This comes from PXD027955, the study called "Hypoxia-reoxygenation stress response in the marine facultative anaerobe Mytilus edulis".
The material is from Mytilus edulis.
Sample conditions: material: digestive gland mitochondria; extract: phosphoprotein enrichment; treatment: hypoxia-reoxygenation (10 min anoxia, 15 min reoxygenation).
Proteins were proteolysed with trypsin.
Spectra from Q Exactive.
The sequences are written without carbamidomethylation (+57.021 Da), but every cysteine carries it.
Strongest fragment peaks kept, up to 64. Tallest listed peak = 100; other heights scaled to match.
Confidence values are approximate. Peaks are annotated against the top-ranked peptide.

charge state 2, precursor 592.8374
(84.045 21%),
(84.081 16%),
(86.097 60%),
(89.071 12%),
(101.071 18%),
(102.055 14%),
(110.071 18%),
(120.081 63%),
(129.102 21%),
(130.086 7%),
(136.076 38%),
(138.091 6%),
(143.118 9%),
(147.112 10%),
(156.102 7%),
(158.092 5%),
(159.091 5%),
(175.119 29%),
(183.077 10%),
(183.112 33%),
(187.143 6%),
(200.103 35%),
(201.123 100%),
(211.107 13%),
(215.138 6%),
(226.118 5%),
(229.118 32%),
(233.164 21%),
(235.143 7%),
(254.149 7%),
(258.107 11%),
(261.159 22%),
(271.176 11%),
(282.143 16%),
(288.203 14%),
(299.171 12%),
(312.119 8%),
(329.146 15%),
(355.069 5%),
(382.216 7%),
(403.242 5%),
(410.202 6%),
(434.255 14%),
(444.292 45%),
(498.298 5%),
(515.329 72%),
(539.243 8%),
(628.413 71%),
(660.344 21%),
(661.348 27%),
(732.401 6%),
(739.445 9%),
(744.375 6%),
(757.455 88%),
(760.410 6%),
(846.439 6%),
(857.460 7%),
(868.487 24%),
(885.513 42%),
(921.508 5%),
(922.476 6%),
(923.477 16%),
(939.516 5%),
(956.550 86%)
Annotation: 175.119 [y1], 288.203 [y2], 444.292 [y4], 515.329 [y5], 628.413 [y6], 757.455 [y7], 885.513 [y8], 956.550 [y9], 229.118 [b2], 158.092 [y1-NH3], 271.176 [y2-NH3], 498.298 [y5-NH3], 739.445 [y7-H2O], 868.487 [y8-NH3], 434.255 [y8-H2O++], 939.516 [y9-NH3], 211.107 [b2-H2O], 282.143 [b3-H2O], 410.202 [b4-H2O], 539.243 [b5-H2O], 102.055 [a1], 201.123 [a2], 200.103 [int. AQ], 258.107 [int. QE], 299.171 [int. VAQ], 329.146 [int. AQE], 84.045 [immonium E-H2O], 86.097 [immonium L/I], 101.071 [immonium Q]
Interpretation: EVAQELAGVIR, probability 0.99
Modifications: none; Formula: C51H89N15O17; Calculated mass: 1183.6561 Da; Error: +3.5 ppm; Backbone bonds with an ion: 8 of 10; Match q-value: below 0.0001; Protein's organism: Mytilus edulis; Neutral mass: 1183.660 Da